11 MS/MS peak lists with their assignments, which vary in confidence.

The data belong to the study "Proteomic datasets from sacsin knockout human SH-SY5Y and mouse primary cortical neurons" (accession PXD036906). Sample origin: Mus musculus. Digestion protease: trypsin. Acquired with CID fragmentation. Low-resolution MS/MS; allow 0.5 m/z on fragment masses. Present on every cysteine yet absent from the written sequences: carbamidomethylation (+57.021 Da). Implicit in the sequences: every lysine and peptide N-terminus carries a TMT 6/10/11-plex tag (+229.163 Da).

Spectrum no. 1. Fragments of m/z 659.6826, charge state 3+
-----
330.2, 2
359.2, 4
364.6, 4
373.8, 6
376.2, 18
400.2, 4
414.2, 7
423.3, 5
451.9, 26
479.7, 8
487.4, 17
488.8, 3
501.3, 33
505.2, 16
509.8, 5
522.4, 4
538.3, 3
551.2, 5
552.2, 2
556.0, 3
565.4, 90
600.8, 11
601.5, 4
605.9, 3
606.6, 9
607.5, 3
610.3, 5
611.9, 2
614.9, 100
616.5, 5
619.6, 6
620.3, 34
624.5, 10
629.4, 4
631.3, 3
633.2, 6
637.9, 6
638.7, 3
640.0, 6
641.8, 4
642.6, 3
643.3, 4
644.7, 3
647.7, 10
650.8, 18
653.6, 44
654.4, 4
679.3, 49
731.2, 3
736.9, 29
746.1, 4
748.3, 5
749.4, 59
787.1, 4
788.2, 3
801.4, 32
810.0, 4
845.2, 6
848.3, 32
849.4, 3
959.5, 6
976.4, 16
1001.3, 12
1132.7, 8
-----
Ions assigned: 376.2 y(1); 451.9 b(6)^2+; 488.8 y(6)^2+; 501.3 b(7)^2+; 505.2 y(2); 522.4 b(2); 538.3 y(7)^2+; 565.4 b(8)^2+; 614.9 b(9)^2+; 620.3 y(3); 631.3 a(3); 650.8 y(10)-18^2+; 653.6 prec-18^3+; 679.3 b(10)^2+; 736.9 b(11)^2+; 749.4 y(4); 801.4 b(12)^2+; 810.0 y(12)^2+; 848.3 y(5); 849.4 y(5) isotope; 976.4 y(6); 1001.3 b(7); 1132.7 y(8)
Assignment: EYHSVGVQVEDEK [99%]
Formula: C81[13C]8H139N19[15N]2O29; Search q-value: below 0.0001; Species: Mus musculus; Residues whose order the peaks leave open: H3-V5

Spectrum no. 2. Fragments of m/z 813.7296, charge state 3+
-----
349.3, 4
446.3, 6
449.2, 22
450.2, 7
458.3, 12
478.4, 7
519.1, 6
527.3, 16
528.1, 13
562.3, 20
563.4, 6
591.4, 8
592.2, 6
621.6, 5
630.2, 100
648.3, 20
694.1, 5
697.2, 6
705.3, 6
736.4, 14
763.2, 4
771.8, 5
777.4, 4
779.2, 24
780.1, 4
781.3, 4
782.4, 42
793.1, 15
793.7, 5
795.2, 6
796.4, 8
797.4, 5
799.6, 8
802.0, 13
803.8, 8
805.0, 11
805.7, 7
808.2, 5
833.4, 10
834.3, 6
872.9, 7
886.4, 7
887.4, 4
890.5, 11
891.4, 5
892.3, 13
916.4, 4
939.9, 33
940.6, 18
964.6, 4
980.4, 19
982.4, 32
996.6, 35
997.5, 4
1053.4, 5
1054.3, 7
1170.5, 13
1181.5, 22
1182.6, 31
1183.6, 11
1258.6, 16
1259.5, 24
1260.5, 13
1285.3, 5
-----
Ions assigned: 349.3 a(1); 446.3 b(2)-18; 449.2 y(3); 450.2 y(3) isotope; 527.3 b(7)^2+; 562.3 y(4); 563.4 y(4) isotope; 591.4 b(8)^2+; 630.2 y(10)^2+; 694.1 y(11)^2+; 705.3 b(4); 777.4 b(11)^2+; 803.8 y(13)^2+; 833.4 b(5); 834.3 b(5) isotope; 886.4 y(7); 887.4 y(7) isotope; 890.5 b(6); 891.4 b(6) isotope; 939.9 b(14)^2+; 1053.4 b(7); 1181.5 b(8); 1258.6 y(10)
Assignment: FSQLQGYQPCDPQVICNR [99%]
Formula: C102[13C]4H164N29[15N]O32S2; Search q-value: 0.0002; Species: Mus musculus; Residues whose order the peaks leave open: F1-L4, P9-D11, P12-V14, C16-R18

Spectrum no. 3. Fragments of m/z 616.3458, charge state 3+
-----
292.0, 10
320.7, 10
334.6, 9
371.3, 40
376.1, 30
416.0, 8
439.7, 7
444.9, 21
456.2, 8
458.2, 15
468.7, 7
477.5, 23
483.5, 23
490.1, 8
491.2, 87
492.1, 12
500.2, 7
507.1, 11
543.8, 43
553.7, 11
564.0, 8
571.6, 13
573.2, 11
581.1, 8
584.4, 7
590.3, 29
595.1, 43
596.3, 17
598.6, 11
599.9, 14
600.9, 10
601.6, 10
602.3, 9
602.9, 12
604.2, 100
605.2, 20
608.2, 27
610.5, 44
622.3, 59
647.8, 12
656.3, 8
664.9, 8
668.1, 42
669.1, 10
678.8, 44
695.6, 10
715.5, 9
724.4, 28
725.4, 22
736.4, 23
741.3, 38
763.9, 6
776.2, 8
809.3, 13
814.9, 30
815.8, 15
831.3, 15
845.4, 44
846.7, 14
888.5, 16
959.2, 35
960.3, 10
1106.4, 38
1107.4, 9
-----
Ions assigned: 371.3 y(4)^2+; 376.1 y(1); 416.0 b(5)^2+; 444.9 y(5)^2+; 458.2 b(2); 491.2 y(2); 492.1 y(2) isotope; 553.7 b(7)^2+; 581.1 y(7)-18^2+; 590.3 y(7)^2+; 604.2 y(3); 605.2 y(3) isotope; 610.5 prec-18^3+; 622.3 b(8)^2+; 668.1 b(4); 669.1 b(4) isotope; 678.8 b(9)^2+; 695.6 y(9)^2+; 736.4 b(10)^2+; 741.3 y(4); 831.3 b(5); 888.5 y(5); 959.2 b(6); 960.3 b(6) isotope; 1106.4 b(7); 1107.4 b(7) isotope
Assignment: NNPIYQFHIDK [99%]
Formula: C80[13C]8H133N19[15N]2O22; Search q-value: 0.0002; Species: Mus musculus; Residues whose order the peaks leave open: N1-N2, P3-I4

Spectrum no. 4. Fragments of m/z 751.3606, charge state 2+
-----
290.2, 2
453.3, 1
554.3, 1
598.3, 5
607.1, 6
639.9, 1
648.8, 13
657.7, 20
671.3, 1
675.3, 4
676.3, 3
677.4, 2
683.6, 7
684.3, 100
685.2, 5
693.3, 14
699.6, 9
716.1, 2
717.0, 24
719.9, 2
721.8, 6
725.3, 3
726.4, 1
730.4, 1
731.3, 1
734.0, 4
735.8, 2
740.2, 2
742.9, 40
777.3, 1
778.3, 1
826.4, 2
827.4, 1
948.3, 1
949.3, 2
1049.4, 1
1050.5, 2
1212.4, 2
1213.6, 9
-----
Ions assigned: 290.2 y(3); 554.3 y(5); 725.3 y(7); 726.4 y(7) isotope
Assignment: QCSATGNTYTAV [90%]
Formula: C59[13C]4H101N16[15N]O23S; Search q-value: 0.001; Species: Mus musculus; Residues whose order the peaks leave open: Q1-T5, G6-N7, T8-Y9, T10-V12

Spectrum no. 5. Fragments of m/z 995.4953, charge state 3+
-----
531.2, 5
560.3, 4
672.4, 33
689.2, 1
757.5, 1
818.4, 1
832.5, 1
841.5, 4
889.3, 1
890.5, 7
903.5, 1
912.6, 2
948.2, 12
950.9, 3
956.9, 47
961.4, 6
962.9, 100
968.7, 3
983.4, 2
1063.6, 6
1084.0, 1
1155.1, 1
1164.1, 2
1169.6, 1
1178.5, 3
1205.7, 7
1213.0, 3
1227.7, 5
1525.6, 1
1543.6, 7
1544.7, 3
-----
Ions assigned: 531.2 b(3); 560.3 y(3); 672.4 y(8)^2+ or y(4)-17; 841.5 y(12)-98^2+; 890.5 y(12)^2+; 948.2 b(8); 961.4 y(14)^2+; 962.9 prec-98^3+; 1063.6 b(9); 1178.5 y(20)-98^2+; 1205.7 b(11); 1227.7 y(20)^2+; 1543.6 b(15)-98; 1544.7 b(15)-98 isotope
Assignment: EGDGSATTDAAPATS[+79.9663]PKAEEPSK [90%]; alternatively EGDGSATTDAAPAT[+79.9663]SPKAEEPSK [10%]
Localization is not certain.
Formula: C114[13C]12H206N28[15N]3O49P; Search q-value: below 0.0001; Species: Mus musculus; Residues whose order the peaks leave open: E1-D3, G4-T8, P12-E20, P21-K23

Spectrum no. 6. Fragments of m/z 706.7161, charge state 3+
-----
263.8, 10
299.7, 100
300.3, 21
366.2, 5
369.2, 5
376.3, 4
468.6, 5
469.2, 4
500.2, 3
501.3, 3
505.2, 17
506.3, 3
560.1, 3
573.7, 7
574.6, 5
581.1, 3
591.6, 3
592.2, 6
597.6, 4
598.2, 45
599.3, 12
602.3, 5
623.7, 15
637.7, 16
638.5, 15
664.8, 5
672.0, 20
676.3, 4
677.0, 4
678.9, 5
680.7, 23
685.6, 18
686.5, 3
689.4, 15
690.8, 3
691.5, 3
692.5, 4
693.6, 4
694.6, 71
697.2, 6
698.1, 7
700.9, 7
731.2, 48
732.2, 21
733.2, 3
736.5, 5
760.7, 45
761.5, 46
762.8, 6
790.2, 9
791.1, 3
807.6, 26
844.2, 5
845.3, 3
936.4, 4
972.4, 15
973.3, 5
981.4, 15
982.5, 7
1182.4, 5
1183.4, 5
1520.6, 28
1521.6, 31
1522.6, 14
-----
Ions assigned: 299.7 b(3)^2+; 366.2 y(6)^2+; 468.6 b(7)^2+; 505.2 y(4); 506.3 y(4) isotope; 573.7 b(9)^2+; 592.2 y(11)^2+; 598.2 b(3); 599.3 b(3) isotope; 602.3 b(10)^2+; 637.7 b(11)^2+; 685.6 b(12)-18^2+ or b(12)-17^2+; 694.6 b(12)^2+; 731.2 y(6); 732.2 y(6) isotope; 760.7 y(15)^2+; 807.6 b(14)^2+; 844.2 y(7); 845.3 y(7) isotope; 936.4 b(7); 972.4 y(9); 973.3 y(9) isotope; 1520.6 y(15); 1521.6 y(15) isotope
Assignment: RPDPGPSPLGAIPELGCR [90%]
Formula: C89[13C]4H153N26[15N]O27S; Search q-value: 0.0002; Species: Mus musculus; Residues whose order the peaks leave open: R1-D3, P4-S7, P8-L9, P13-E14, L15-R18

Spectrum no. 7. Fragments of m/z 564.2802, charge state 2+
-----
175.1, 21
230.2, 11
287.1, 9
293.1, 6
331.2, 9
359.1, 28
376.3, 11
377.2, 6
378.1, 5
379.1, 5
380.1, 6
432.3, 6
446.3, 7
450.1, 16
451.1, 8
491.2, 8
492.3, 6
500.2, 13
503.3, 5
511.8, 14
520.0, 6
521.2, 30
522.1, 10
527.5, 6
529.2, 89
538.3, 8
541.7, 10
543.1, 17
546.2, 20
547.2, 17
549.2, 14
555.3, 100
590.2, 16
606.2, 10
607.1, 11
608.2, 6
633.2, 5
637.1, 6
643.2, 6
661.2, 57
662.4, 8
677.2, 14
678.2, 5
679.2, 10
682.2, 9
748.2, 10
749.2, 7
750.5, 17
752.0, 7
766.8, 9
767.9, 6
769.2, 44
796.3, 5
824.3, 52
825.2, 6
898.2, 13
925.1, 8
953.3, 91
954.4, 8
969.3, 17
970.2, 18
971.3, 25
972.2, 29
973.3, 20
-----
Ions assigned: 175.1 y(1); 359.1 b(1); 446.3 b(2); 450.1 y(3)-17; 503.3 b(3); 521.2 y(4)-17; 522.1 y(4)-17 isotope; 538.3 y(4); 555.3 prec-18^2+; 590.2 b(4); 633.2 a(5); 643.2 b(5)-18; 661.2 b(5); 662.4 b(5) isotope; 682.2 y(6); 769.2 y(7); 796.3 a(6); 824.3 b(6); 825.2 b(6) isotope; 953.3 b(7); 954.4 b(7) isotope
Assignment: ESGSAYER [99%]
Formula: C44[13C]4H75N12[15N]O18; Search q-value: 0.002; Species: Mus musculus; Residues whose order the peaks leave open: none

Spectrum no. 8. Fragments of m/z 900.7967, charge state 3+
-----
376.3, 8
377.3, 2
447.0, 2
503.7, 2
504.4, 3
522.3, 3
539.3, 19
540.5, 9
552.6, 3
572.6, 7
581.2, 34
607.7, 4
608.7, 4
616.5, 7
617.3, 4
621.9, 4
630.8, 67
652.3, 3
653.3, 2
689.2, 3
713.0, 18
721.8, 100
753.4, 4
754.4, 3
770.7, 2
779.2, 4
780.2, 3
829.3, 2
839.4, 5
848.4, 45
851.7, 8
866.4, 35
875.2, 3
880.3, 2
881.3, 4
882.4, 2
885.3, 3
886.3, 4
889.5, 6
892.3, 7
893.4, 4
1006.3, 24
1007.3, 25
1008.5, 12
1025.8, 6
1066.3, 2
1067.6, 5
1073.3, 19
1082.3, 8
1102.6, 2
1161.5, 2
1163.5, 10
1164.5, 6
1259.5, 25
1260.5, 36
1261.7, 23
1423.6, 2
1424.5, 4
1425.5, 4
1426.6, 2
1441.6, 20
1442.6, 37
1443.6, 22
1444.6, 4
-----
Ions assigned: 376.3 y(1); 539.3 y(2); 540.5 y(2) isotope; 630.8 b(9)^2+; 652.3 y(3); 721.8 y(10)^2+; 753.4 y(4); 779.2 b(4); 848.4 y(13)^2+; 881.3 y(5); 882.4 y(5) isotope; 892.3 b(5); 893.4 b(5) isotope; 1006.3 b(6); 1163.5 b(18)^2+; 1259.5 b(9); 1441.6 y(10)
Assignment: YEPCLNPGVPENGYQTLYK [99%]
Formula: C117[13C]8H188N26[15N]2O36S; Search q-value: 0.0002; Species: Mus musculus; Residues whose order the peaks leave open: Y1-C4, P7-V9, P10-Y14

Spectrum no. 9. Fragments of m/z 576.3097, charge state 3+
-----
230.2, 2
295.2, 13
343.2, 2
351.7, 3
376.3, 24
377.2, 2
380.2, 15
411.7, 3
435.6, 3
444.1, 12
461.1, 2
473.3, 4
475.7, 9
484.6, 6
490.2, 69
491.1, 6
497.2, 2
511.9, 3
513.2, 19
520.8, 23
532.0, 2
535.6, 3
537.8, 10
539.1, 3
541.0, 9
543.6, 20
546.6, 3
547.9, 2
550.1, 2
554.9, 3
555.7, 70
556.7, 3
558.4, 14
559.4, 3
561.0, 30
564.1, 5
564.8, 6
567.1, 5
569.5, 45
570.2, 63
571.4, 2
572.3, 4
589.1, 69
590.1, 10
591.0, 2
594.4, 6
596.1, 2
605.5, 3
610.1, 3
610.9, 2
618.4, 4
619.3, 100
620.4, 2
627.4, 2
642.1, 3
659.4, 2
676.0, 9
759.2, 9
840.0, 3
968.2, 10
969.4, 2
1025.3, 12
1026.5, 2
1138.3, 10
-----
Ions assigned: 295.2 y(3)^2+; 351.7 y(4)^2+; 376.3 y(1); 377.2 y(1) isotope; 380.2 y(5)^2+; 444.1 y(6)^2+; 475.7 b(7)-18^2+; 484.6 b(7)^2+; 490.2 y(2); 491.1 y(2) isotope; 513.2 b(8)^2+; 520.8 b(9)-98^2+; 569.5 b(9)^2+; 572.3 y(3)-17; 589.1 y(3); 590.1 y(3) isotope; 619.3 b(10)^2+; 642.1 b(4); 676.0 b(11)^2+; 759.2 y(5); 968.2 b(7); 969.4 b(7) isotope; 1025.3 b(8); 1138.3 b(9)
Assignment: TGSS[+79.9663]PTQGIVNK [80%]; alternatively TGS[+79.9663]SPTQGIVNK [10%]; alternatively T[+79.9663]GSSPTQGIVNK [5%]
Localization is not certain.
Species: Mus musculus

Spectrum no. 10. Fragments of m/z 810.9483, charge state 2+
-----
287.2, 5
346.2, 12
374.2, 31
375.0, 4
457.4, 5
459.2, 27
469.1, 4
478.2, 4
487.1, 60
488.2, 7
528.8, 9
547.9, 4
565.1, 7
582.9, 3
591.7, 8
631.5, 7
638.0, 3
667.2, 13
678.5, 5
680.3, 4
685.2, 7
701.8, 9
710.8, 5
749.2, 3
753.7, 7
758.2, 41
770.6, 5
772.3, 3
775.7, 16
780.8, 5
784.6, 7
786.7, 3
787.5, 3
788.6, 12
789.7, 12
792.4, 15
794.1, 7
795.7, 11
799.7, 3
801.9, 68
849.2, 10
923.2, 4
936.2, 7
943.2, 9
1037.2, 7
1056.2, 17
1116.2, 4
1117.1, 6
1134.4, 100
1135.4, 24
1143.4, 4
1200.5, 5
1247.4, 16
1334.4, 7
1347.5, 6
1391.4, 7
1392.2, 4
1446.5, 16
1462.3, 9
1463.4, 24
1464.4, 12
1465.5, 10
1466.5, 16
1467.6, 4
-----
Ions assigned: 346.2 a(2); 374.2 b(2); 375.0 b(2) isotope; 459.2 a(3); 469.1 b(3)-18; 478.2 y(4); 487.1 b(3); 488.2 b(3) isotope; 547.9 y(5)-17; 565.1 y(5); 667.2 b(5)-18; 685.2 b(5); 772.3 b(6); 792.4 y(7); 801.9 prec-18^2+; 849.2 y(8); 936.2 y(9); 943.2 b(8); 1037.2 y(10); 1056.2 b(9); 1134.4 y(11); 1135.4 y(11) isotope; 1143.4 b(10); 1200.5 b(11); 1247.4 y(12); 1334.4 y(13); 1347.5 b(12); 1446.5 b(13)
Assignment: GSLPTSGNISGFVR [99%]
Formula: C68[13C]4H118N19[15N]O22; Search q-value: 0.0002; Species: Mus musculus; Residues whose order the peaks leave open: none

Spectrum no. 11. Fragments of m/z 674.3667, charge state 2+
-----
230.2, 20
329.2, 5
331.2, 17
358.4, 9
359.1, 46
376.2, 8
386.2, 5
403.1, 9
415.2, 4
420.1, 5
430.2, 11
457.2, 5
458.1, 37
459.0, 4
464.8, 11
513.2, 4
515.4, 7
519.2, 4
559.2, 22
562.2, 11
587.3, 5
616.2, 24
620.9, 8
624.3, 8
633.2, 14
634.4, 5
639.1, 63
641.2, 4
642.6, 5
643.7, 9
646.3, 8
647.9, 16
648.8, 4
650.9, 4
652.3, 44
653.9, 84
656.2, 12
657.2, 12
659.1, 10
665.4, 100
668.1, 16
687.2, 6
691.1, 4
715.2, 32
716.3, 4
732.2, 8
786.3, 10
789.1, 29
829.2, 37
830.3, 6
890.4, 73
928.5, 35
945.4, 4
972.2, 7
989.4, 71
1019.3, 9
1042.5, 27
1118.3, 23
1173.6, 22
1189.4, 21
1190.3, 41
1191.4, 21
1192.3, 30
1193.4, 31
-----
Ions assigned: 331.2 a(1); 359.1 b(1); 403.1 y(3)-17; 420.1 y(3); 430.2 a(2); 458.1 b(2); 459.0 b(2) isotope; 519.2 y(4); 559.2 b(3); 616.2 b(4); 633.2 y(5); 634.4 y(5) isotope; 665.4 prec-18^2+; 715.2 b(5); 716.3 b(5) isotope; 732.2 y(6); 789.1 y(7); 829.2 b(6); 830.3 b(6) isotope; 890.4 y(8); 928.5 b(7); 972.2 y(9)-17; 989.4 y(9); 1042.5 b(8); 1173.6 b(9)
Assignment: EVTGVNVNMR [99%]
Formula: C53[13C]4H99N16[15N]O18S; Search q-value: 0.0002; Residues whose order the peaks leave open: none